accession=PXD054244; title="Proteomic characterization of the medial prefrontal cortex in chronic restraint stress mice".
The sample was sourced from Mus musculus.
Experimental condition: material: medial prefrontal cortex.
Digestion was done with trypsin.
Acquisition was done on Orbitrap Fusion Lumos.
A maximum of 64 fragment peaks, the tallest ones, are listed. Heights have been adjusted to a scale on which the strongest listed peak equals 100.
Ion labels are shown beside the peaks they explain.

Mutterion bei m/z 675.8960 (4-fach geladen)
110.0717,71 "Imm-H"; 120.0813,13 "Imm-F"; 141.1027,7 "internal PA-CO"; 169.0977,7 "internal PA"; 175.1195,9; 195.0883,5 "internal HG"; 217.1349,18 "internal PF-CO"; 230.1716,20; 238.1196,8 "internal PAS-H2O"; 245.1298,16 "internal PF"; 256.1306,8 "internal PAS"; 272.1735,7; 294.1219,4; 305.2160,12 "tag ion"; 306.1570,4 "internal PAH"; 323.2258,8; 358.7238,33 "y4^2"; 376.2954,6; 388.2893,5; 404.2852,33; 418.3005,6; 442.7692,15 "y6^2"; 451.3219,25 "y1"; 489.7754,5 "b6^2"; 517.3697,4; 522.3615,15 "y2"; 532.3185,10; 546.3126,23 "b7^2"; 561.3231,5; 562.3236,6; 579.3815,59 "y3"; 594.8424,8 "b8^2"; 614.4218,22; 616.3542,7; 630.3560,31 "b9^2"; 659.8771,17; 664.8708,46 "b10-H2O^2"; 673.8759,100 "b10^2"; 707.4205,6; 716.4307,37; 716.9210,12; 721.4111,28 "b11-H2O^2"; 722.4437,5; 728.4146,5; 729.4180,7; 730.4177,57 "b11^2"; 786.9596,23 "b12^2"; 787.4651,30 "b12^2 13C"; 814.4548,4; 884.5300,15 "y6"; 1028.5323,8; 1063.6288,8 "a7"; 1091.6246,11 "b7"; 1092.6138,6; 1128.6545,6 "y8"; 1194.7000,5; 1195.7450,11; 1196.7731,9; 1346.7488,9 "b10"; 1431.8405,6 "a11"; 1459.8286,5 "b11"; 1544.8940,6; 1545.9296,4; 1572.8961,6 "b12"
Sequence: (tmtpro)-SRPEGFLPASLLPFPAHGAK(tmtpro), 99%
Molecular formula: C114[13C]14H200N28[15N]4O31
Matched intensity: 71%
Bond coverage: 12 of 19
Taxon: Mus musculus